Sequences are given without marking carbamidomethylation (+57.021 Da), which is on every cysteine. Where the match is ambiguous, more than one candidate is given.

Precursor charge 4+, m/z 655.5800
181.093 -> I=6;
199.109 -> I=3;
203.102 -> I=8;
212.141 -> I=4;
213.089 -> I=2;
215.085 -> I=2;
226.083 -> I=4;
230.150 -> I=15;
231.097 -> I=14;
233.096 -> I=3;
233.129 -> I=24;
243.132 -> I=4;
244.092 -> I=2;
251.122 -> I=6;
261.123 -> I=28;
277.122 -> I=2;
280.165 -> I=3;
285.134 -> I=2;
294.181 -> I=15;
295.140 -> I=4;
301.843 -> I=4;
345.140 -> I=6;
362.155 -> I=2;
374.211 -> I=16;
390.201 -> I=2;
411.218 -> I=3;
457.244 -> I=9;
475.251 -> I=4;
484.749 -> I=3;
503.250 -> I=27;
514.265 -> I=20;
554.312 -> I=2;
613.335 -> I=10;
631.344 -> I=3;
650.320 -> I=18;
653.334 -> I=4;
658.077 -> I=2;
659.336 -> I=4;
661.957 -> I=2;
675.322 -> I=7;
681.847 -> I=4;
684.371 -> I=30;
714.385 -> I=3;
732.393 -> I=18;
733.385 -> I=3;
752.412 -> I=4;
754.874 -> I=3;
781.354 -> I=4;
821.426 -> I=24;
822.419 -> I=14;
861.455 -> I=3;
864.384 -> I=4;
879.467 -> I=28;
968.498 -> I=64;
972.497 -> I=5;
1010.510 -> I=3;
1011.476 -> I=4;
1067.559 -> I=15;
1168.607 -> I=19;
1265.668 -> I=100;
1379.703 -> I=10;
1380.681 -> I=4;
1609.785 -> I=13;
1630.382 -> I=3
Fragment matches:
mz,ion
199.11,internal PT
203.10,internal TE-CO
212.14,b2-H2O
213.09,internal TE-H2O
215.09,internal MT-H2O
226.08,internal EN-H2O
230.15,b2
231.10,internal TE
233.10,internal MT
233.13,internal PY-CO
243.13,internal LE
244.09,internal EN
261.12,internal PY
285.13,internal FH
294.18,y2
345.14,internal TEN
390.20,internal LEF
411.22,y7²⁺
457.24,y3
484.75,y8²⁺
503.25,internal PYLE
514.27,y4
613.34,y5
650.32,internal PYLEF
681.85,y12-NH3²⁺
684.37,y6
714.39,b6-H2O
732.39,b6
754.87,y13²⁺
781.35,internal PYLEFM
821.43,y7
861.46,b7-H2O
879.47,b7
968.50,y8
1010.51,b8
1067.56,y9
1168.61,y10
1265.67,y11
1379.70,y12
1609.79,y14
Call: TKPYLEFMTENPTVFHAVGYFK
Confidence in the match: confident, 99%
Mods: none
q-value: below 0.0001
Protein match: Vacuolar aminopeptidase 1 (SMACR_04402, A0A8S8ZKZ4)
Position in protein: 62-83
Precursor neutral mass: 2618.291 Da
Peptide ends: one end was not made by the enzyme

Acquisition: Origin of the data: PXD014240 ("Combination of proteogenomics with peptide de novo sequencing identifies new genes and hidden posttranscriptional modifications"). Sample from Sordaria macrospora. Conditions of this sample: strain: R19027 (wild type); genotype: wild type; genome: PRJNA391581; material: mycelium; time: 7 days; medium: BMM liquid medium; method: trypsin digestion, pH 8. Cleavage enzyme: trypsin.